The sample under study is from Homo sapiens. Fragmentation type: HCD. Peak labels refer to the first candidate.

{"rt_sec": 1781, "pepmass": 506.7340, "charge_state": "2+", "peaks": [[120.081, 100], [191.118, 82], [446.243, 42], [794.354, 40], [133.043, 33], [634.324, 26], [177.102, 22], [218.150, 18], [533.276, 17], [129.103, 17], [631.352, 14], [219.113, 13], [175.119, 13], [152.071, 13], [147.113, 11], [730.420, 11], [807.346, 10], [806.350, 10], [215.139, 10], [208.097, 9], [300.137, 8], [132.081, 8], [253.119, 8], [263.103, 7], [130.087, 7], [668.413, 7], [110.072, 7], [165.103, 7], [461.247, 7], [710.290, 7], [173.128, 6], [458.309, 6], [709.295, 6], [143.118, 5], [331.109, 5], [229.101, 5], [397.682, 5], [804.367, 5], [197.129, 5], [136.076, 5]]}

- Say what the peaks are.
  120.081 = Imm-F, 191.118 = a2, 446.243 = y4, 794.354 = y7, 133.043 = Imm-C(cam), 634.324 = y6, 218.150 = y2, 533.276 = y5, 129.103 = y1-H2O, 219.113 = b2, 147.113 = y1, 300.137 = int. PMA, 130.087 = y1-NH3, 229.101 = int. PM, 397.682 = y7²⁺

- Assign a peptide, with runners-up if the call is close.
  AFC[Carbamidomethyl]TSPMAK (0.99)

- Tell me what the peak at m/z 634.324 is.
  That's y6 at m/z 634.324, in other words the last 6 residues (TSPMAK), charge 1+.

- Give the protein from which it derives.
  Lysosomal acid lipase/cholesteryl ester hydrolase (LIPA, P38571), residues 207 to 215.